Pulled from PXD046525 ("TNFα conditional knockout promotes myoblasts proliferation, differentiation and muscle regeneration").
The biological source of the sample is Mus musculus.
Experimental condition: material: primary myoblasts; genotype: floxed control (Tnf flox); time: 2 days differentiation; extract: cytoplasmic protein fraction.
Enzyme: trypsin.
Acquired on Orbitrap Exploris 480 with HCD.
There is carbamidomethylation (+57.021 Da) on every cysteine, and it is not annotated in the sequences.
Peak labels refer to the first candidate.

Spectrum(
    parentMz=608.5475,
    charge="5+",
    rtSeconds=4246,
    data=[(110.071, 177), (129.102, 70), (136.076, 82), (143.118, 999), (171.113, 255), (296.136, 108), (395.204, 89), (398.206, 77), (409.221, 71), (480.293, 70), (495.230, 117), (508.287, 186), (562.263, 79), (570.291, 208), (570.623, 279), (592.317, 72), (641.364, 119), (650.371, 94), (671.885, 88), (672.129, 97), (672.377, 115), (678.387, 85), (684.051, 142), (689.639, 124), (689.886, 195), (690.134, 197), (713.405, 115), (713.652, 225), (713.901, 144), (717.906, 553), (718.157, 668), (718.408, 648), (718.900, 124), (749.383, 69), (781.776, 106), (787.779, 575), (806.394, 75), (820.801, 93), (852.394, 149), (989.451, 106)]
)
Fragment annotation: 852.394 [y8]; 989.451 [y9 +H]; 495.230 [y9++]; 641.364 [y18+++]; 684.051 [y19+++ +Q]; 787.779 [y22+++ +PTL]; 820.801 [y23+++ +V]; 171.113 [b2 +GI]; 678.387 [b7]; 129.102 [y1-H2O]; 143.118 [a2]; 296.136 [internal ASH]; 395.204 [internal ASHV]; 409.221 [internal LASH]; 110.071 [immonium H]
Peptide: GILASHVPTLQVLRPGLVVVHTEDGTTTK - 85%
Modifications: none; Monoisotopic mass: 3037.6924 Da; Error: +2.9 ppm; Explained intensity: 40%; Cleavages seen: 7 of 28; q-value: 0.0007; Protein match: ATP synthase F(1) complex subunit delta, mitochondrial (Atp5f1d, Q9D3D9); Protein's organism: Mus musculus; Cleavage: one end was not made by the enzyme